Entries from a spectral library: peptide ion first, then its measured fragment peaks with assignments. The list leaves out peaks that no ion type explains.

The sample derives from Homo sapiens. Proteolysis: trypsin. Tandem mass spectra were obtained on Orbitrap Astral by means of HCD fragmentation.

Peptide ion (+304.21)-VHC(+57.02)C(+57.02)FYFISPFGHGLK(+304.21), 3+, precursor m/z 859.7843
{110.071, 999} = imm(H),
{120.081, 166} = imm(F),
{136.075, 465} = imm(Y),
{404.285, 349} = b1,
{431.203, 556} = b4²⁺,
{451.319, 609} = y1,
{504.735, 814} = b5²⁺,
{530.316, 187} = y7²⁺,
{530.819, 194} = y7²⁺+i,
{541.347, 323} = b2,
{586.268, 455} = b6²⁺,
{621.421, 672} = y3,
{701.369, 182} = b3,
{758.497, 367} = y4,
{861.401, 165} = b4,
{1059.629, 315} = y7
Match confidence: firm, 99%